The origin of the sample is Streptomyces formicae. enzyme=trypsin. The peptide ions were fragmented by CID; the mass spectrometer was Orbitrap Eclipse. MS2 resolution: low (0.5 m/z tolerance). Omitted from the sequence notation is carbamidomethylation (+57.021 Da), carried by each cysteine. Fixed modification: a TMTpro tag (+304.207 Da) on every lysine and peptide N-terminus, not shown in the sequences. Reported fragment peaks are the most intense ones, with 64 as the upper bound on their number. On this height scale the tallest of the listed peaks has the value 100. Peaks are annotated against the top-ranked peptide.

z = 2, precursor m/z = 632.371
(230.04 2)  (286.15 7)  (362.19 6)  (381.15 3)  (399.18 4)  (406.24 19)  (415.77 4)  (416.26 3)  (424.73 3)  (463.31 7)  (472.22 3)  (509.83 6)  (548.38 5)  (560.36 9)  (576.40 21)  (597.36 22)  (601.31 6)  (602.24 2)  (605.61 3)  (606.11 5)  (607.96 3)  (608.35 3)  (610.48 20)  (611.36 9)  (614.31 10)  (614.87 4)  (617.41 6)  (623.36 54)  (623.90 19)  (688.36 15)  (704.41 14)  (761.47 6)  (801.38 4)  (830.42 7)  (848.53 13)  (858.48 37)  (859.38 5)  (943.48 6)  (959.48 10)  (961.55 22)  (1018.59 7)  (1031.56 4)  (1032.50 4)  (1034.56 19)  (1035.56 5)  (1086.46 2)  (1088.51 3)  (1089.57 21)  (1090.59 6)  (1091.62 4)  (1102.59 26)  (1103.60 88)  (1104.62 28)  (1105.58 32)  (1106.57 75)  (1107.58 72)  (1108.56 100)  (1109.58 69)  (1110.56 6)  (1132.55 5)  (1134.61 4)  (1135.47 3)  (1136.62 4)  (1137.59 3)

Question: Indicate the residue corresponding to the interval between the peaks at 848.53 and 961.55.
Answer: The interval measures 113.02 and matches leucine or isoleucine (L/I), residue mass 113.08.

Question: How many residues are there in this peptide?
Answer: 10 residues.

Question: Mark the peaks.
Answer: 416.26 y4 | 560.36 y6 +GS | 688.36 y7 +Q | 801.38 y8 +I | 858.48 y9 +G | 406.24 b1 +T | 463.31 b2 +G | 576.40 b3 +I | 704.41 b4 +Q | 761.47 b5 +G | 848.53 b6 +S | 961.55 b7 +I | 1018.59 b8 +G | 1089.57 b9 +A | 286.15 y3-NH3 | 399.18 y4-NH3 | 830.42 b6-H2O | 943.48 b7-H2O | 548.38 a3 | 623.36 prec-H2O²⁺ | 859.38 y9+i | 1090.59 b9+i

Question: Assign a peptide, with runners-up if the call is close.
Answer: TGIQGSIGAR
Reliability: high